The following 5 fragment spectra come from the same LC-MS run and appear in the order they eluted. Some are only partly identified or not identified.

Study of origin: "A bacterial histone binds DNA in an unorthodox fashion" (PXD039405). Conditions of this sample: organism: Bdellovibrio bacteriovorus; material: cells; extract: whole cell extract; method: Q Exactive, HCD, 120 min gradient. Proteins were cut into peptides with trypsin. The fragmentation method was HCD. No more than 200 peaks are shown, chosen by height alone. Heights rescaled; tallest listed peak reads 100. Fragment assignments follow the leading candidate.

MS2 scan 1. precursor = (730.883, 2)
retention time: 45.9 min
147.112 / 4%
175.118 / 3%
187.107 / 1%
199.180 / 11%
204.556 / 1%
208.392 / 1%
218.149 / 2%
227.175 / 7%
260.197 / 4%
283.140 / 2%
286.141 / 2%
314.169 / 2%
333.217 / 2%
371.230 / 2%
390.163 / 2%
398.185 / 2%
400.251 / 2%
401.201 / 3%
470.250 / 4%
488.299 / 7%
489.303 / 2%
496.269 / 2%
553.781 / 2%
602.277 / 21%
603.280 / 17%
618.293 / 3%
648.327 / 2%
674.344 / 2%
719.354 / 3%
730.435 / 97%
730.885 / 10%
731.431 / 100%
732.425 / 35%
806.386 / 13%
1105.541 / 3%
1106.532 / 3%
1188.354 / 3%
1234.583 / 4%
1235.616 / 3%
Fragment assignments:
147.112	y1
260.197	y2
648.327	y6
719.354	y7
806.386	y8
1105.541	y10
1234.583	y11
674.344	y12++
227.175	b2
371.230	y3-H2O
470.250	b9-H2O++
199.180	a2
730.885	precursor++
Suggested sequence: ILENK(+57.02)SASGDELK
Probability: 75%

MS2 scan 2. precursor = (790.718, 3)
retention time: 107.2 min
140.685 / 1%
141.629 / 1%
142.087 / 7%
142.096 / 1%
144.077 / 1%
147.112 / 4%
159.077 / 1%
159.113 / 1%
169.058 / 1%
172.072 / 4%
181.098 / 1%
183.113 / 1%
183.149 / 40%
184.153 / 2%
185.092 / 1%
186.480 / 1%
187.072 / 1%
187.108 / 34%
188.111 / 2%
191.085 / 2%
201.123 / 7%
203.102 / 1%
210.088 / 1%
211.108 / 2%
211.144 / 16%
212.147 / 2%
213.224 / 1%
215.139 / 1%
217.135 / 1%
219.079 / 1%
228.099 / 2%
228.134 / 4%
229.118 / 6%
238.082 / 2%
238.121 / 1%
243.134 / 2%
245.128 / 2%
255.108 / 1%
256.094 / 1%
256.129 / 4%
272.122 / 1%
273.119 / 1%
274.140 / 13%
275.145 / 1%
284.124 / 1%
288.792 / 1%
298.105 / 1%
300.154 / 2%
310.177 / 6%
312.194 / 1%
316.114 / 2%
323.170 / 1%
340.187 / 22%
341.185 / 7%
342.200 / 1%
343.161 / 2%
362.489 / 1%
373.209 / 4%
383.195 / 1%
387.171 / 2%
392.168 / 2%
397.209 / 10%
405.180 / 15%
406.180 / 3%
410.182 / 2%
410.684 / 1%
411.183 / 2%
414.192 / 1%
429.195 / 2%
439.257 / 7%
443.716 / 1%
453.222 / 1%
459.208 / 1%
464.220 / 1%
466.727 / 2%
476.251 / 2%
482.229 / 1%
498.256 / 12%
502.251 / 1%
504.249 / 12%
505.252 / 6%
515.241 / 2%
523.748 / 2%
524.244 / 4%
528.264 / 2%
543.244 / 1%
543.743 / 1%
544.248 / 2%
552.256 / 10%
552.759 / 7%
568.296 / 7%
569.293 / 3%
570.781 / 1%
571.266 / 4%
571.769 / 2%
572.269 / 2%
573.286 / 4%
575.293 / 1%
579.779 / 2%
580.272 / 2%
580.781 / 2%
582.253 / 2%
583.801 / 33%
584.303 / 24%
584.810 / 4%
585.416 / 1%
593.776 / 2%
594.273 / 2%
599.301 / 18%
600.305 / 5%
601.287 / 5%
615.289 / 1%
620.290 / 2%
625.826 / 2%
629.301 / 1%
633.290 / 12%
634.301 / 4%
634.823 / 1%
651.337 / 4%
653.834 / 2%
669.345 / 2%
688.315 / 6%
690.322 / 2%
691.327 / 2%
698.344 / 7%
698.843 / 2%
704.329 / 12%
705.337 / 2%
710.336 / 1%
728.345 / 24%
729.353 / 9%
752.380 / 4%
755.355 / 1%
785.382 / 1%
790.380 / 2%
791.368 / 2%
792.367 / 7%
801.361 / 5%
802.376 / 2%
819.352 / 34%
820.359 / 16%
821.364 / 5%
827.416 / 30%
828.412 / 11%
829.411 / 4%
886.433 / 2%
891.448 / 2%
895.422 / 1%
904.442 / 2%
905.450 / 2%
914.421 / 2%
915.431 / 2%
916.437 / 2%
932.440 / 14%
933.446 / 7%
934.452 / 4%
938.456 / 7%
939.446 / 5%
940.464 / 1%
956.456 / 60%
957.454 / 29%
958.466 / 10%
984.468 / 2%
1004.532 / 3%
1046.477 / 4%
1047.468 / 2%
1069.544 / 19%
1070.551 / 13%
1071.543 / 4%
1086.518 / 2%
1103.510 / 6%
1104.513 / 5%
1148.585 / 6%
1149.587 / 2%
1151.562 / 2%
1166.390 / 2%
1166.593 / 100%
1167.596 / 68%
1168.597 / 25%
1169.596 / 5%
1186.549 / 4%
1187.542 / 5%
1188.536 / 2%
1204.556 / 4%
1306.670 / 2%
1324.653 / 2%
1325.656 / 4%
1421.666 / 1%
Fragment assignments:
147.112	y1
310.177	y2
397.209	y3
498.256	y4
599.301	y5
300.154	y5++
728.345	y6
827.416	y7
956.456	y8
1069.544	y9
1166.593	y10
583.801	y10++
1324.653	y12
219.079	b2
405.180	b3
504.249	b4
633.290	b5
704.329	b6
819.352	b7
410.182	b7++
932.440	b8
466.727	b8++
1046.477	b9
523.748	b9++
1103.510	b10
552.256	b10++
1204.556	b11
886.433	b16++
710.336	y6-H2O
938.456	y8-H2O
939.446	y8-NH3
1148.585	y10-H2O
575.293	y10-NH3++
1306.670	y12-H2O
653.834	y12-H2O++
1421.666	y13-NH3
387.171	b3-H2O
615.289	b5-H2O
914.421	b8-H2O
543.244	b10-H2O++
1186.549	b11-H2O
1187.542	b11-NH3
593.776	b11-H2O++
191.085	a2
476.251	a4
904.442	a8
144.077	internal-NG-CO
159.077	internal-GT
172.072	internal-NG
183.149	internal-PI-CO
185.092	internal-TT-H2O
187.072	internal-AD
201.123	internal-VE-CO
203.102	internal-TT
211.108	internal-VE-H2O
211.144	internal-PI
215.139	internal-IE-CO
228.134	internal-LN
229.118	internal-VE
238.121	internal-GTP-H2O
243.134	internal-IE
255.108	internal-NGT-H2O
256.129	internal-GTP
273.119	internal-NGT
274.140	internal-SK(+58.01)
298.105	internal-EAD-H2O
312.194	internal-TPI
316.114	internal-EAD
340.187	internal-PIE
342.200	internal-IEV
343.161	internal-DLN
373.209	internal-SK(+58.01)V
429.195	internal-EADL
439.257	internal-PIEV
459.208	internal-EVET
502.251	internal-SK(+58.01)VE
568.296	internal-PIEVE
669.345	internal-PIEVET
184.153	internal-PI-CO isotope
212.147	internal-PI isotope
275.145	internal-SK(+58.01) isotope
406.180	b3 isotope
410.684	b7++ isotope
505.252	b4 isotope
543.743	b10-H2O++ isotope
552.759	b10++ isotope
584.303	y10++ isotope
594.273	b11-H2O++ isotope
600.305	y5 isotope
705.337	b6 isotope
729.353	y6 isotope
820.359	b7 isotope
821.364	b7 2nd isotope
828.412	y7 isotope
829.411	y7 2nd isotope
905.450	a8 isotope
915.431	b8-H2O isotope
916.437	b8-H2O 2nd isotope
933.446	b8 isotope
934.452	b8 2nd isotope
957.454	y8 isotope
1070.551	y9 isotope
1104.513	b10 isotope
1149.587	y10-H2O isotope
1167.596	y10 isotope
1168.597	y10 2nd isotope
1169.596	y10 3rd isotope
1188.536	b11-NH3 isotope
Suggested sequence: MSK(+58.01)VEADLNGTPIEVETTSYK
Probability: 70%

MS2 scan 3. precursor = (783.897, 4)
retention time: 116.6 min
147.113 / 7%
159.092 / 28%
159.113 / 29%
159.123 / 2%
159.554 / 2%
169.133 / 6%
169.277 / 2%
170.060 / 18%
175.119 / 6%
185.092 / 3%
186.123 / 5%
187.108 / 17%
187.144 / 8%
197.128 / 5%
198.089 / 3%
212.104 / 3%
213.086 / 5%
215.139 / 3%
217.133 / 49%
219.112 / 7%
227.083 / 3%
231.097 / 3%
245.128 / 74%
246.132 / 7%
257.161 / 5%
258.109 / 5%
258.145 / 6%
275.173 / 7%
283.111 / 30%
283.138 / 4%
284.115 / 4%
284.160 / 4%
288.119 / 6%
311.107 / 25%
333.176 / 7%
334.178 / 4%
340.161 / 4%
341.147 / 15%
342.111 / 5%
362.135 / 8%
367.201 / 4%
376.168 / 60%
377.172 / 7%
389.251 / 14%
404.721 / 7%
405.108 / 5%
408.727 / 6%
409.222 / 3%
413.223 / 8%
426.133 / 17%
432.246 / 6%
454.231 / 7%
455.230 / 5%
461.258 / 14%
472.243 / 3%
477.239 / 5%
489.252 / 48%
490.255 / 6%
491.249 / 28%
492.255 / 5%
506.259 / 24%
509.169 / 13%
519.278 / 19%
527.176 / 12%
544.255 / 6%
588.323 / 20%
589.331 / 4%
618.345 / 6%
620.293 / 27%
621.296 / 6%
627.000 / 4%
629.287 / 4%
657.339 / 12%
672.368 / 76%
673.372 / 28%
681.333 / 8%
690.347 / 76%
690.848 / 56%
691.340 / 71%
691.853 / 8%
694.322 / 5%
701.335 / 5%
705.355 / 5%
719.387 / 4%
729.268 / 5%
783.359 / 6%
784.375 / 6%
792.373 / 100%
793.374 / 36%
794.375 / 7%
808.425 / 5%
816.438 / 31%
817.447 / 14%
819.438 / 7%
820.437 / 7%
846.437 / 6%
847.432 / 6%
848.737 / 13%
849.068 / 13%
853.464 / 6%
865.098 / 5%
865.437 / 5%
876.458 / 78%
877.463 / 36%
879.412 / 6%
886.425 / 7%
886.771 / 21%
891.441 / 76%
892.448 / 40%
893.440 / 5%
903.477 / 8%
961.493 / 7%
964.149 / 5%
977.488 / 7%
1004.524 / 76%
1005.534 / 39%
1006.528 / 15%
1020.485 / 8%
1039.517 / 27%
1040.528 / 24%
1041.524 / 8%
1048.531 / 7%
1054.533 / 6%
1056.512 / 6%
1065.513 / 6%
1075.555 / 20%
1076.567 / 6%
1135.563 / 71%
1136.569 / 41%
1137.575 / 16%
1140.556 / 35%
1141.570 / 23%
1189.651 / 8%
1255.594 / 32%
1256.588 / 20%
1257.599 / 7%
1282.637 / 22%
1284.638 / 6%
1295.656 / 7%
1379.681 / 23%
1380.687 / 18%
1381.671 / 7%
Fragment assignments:
147.113	y1
333.176	y3
432.246	y4
519.278	y5
618.345	y6
719.387	y7
816.438	y8
408.727	y8++
903.477	y9
1004.524	y10
1075.555	y11
544.255	b5
853.464	b8
258.145	y2-H2O
705.355	y14-NH3++
159.092	W immonium
817.447	y8 isotope
1005.534	y10 isotope
1076.567	y11 isotope
Suggested sequence: WGDGKPVIC(+57.02)QDFITSHTIATSPTVSVGEK isolated at M+2
Probability: 90%
Modified residues: carbamidomethylation on C9; Chemical formula: C138H216N36O45S; Intensity explained: 13%; Order not fixed by the main ion series: W1-K5, P6-I8, C9-I18, G27-E28

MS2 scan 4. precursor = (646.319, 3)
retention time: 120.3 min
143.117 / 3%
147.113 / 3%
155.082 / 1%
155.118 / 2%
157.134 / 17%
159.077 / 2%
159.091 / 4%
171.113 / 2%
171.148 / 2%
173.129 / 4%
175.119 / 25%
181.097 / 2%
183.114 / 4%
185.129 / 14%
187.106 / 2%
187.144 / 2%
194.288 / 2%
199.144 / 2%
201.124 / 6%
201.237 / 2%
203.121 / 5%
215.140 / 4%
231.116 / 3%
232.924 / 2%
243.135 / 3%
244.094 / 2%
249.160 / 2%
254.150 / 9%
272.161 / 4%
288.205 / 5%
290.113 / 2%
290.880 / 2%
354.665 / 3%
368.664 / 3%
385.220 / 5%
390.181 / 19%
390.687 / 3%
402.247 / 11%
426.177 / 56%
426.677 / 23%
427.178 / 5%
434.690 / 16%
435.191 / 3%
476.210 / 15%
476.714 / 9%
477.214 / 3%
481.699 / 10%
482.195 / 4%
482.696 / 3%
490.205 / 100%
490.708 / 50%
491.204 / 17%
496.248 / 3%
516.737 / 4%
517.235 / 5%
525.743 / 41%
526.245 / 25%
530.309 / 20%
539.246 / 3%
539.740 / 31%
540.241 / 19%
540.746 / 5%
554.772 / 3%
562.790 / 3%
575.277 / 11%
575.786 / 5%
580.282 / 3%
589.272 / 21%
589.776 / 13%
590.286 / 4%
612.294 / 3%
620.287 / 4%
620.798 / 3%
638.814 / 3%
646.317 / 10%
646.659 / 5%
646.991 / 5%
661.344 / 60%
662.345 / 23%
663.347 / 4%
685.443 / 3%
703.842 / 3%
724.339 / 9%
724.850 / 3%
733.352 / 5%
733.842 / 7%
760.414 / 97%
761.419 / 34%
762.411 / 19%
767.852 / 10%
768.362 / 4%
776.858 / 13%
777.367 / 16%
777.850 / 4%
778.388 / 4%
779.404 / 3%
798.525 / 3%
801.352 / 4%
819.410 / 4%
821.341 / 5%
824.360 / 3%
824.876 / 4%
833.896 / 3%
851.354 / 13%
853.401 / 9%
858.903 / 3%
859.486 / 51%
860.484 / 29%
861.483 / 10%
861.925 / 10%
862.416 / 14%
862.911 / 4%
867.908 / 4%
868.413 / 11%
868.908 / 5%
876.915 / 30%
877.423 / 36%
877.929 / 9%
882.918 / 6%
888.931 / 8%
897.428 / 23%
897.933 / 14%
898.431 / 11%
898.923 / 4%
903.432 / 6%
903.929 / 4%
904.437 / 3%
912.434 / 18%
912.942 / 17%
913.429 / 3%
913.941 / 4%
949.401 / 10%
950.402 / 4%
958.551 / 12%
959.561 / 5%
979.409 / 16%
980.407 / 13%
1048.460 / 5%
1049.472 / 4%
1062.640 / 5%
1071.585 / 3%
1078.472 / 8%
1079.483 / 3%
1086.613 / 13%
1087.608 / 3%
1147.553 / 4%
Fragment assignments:
175.119	y1
288.205	y2
402.247	y3
530.309	y4
661.344	y5
760.414	y6
859.486	y7
958.551	y8
1086.613	y9
620.287	y10++
733.352	y12++
776.858	y13++
876.915	y15++
912.434	y16++
185.129	b2
272.161	b3
851.354	b8
979.409	b9
1078.472	b10
385.220	y3-NH3
724.339	y12-H2O++
767.852	y13-H2O++
824.876	y14-NH3++
867.908	y15-H2O++
868.413	y15-NH3++
903.432	y16-H2O++
254.150	b3-H2O
157.134	a2
646.317	precursor+++
159.077	internal-AS
171.148	internal-VV-CO
173.129	internal-SL-CO
183.114	internal-SL-H2O
199.144	internal-VV
201.124	internal-SL
203.121	internal-VM-CO
231.116	internal-VM
662.345	y5 isotope
663.347	y5 2nd isotope
761.419	y6 isotope
860.484	y7 isotope
861.483	y7 2nd isotope
868.908	y15-NH3++ isotope
877.423	y15++ isotope
877.929	y15++ 2nd isotope
903.929	y16-H2O++ isotope
904.437	y16-H2O++ 2nd isotope
912.942	y16++ isotope
959.561	y8 isotope
980.407	b9 isotope
1079.483	b10 isotope
1087.608	y9 isotope
Suggested sequence: IASLSPEDQVVVMQNLR plus a calcium ion in place of two protons (+37.947 Da), site not determined
Probability: 90%

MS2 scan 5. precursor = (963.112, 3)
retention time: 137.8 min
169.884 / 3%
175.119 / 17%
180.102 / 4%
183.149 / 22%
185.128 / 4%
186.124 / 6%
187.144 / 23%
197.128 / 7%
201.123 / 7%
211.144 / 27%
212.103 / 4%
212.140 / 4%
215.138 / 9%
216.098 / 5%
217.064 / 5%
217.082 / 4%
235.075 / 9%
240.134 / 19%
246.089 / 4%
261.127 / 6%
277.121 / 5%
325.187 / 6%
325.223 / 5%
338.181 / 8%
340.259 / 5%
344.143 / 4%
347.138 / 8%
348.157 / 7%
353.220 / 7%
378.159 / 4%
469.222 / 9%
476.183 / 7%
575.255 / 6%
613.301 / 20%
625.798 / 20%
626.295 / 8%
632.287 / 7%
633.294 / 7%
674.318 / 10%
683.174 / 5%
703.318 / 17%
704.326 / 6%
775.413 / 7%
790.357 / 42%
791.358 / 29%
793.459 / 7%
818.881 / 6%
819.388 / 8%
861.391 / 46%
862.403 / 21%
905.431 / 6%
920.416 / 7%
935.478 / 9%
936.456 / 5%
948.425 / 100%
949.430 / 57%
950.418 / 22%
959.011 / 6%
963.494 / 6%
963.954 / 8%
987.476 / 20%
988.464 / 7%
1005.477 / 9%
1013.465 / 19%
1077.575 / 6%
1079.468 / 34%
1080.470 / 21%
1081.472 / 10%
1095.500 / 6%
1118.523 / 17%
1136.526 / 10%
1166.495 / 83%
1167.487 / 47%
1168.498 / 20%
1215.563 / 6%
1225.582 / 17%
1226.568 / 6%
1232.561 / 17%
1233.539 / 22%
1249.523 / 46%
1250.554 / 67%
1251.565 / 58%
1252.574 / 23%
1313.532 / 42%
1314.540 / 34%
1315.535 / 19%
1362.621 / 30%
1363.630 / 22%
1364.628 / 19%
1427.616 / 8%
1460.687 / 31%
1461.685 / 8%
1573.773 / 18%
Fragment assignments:
175.119	y1
338.181	y2
469.222	y3
632.287	y4
703.318	y5
790.357	y6
861.391	y7
948.425	y8
1079.468	y9
1166.495	y10
1313.532	y11
818.881	y14++
1005.477	b9
1136.526	b10
1250.554	b11
1460.687	b13
1573.773	b14
1362.621	y12-CH4SO
1249.523	y21-H2O++
353.220	b4-H2O
987.476	b9-H2O
988.464	b9-NH3
1118.523	b10-H2O
1232.561	b11-H2O
1233.539	b11-NH3
183.149	internal-PL-CO
201.123	internal-IS
211.144	internal-PL
212.103	internal-NP
216.098	internal-SQ
217.064	internal-M(+15.99)S-H2O
235.075	internal-M(+15.99)S
246.089	internal-MN
261.127	internal-IM(+15.99)
325.187	internal-NPL
347.138	internal-TMN
348.157	internal-IM(+15.99)S
476.183	internal-ETMN
633.294	y4 isotope
704.326	y5 isotope
791.358	y6 isotope
819.388	y14++ isotope
949.430	y8 isotope
1080.470	y9 isotope
1081.472	y9 2nd isotope
1251.565	b11 isotope
1252.574	b11 2nd isotope
1314.540	y11 isotope
1315.535	y11 2nd isotope
1363.630	y12-CH4SO isotope
1364.628	y12-CH4SO 2nd isotope
1461.685	b13 isotope
Suggested sequence: IGISQEFETMNPLIM(+15.99)SMSASAYMYR isolated at M+1
Probability: 99%
Modified residues: oxidation on M15; Chemical formula: C125H196N30O40S4; Intensity explained: 74%; Order not fixed by the main ion series: I1-T9, P12-L13